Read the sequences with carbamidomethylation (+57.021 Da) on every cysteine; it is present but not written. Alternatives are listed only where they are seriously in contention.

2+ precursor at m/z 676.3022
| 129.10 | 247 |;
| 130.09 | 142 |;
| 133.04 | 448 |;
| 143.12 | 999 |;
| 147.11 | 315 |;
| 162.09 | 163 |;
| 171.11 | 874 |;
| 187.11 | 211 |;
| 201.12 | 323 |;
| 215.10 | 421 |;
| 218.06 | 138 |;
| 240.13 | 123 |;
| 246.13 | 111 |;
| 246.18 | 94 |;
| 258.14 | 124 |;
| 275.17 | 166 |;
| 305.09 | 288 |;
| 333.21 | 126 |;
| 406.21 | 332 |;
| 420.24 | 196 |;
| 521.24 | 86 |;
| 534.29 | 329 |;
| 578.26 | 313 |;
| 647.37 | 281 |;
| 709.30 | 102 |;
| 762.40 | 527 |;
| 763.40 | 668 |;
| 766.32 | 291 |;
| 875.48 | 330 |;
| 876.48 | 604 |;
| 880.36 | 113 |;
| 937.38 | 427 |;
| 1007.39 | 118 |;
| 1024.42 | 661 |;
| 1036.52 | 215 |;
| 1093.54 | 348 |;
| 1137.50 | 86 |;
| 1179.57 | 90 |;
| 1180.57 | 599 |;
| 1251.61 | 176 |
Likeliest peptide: VDISGNGMGDMGAK (99%)
Molecular formula: C53H90N16O21S2
Precursor error: -0.7 ppm
Backbone bonds with an ion: 11 of 13
Precursor neutral mass: 1350.590 Da
Fragment matches:
| 129.10 | 247 | = y1-H2O;
| 130.09 | 142 | = y1-NH3;
| 133.04 | 448 | = none;
| 143.12 | 999 | = none;
| 147.11 | 315 | = y1;
| 162.09 | 163 | = none;
| 171.11 | 874 | = none;
| 187.11 | 211 | = a2;
| 201.12 | 323 | = y2-NH3;
| 215.10 | 421 | = b2;
| 218.06 | 138 | = none;
| 240.13 | 123 | = none;
| 246.13 | 111 | = none;
| 246.18 | 94 | = none;
| 258.14 | 124 | = y3-NH3;
| 275.17 | 166 | = y3;
| 305.09 | 288 | = none;
| 333.21 | 126 | = none;
| 406.21 | 332 | = y4;
| 420.24 | 196 | = none;
| 521.24 | 86 | = y5;
| 534.29 | 329 | = none;
| 578.26 | 313 | = y6;
| 647.37 | 281 | = none;
| 709.30 | 102 | = y7;
| 762.40 | 527 | = none;
| 763.40 | 668 | = none;
| 766.32 | 291 | = y8;
| 875.48 | 330 | = none;
| 876.48 | 604 | = none;
| 880.36 | 113 | = y9;
| 937.38 | 427 | = y10;
| 1007.39 | 118 | = y11-NH3;
| 1024.42 | 661 | = y11;
| 1036.52 | 215 | = none;
| 1093.54 | 348 | = none;
| 1137.50 | 86 | = y12;
| 1179.57 | 90 | = none;
| 1180.57 | 599 | = none;
| 1251.61 | 176 | = none
Probably co-isolated: VASGCLDINSSVK/2 at m/z 675.34, with 171.11: b2 | 246.18: y2 | 333.21: y3 | 420.24: y4 | 534.29: y5 | 647.37: y6 | 762.40: y7 | 875.48: y8 | 1179.57: y11

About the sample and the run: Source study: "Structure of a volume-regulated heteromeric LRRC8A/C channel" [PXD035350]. The study's record names Homo sapiens and Mus musculus. The digest was prepared with trypsin. Instrument | Orbitrap Exploris 480.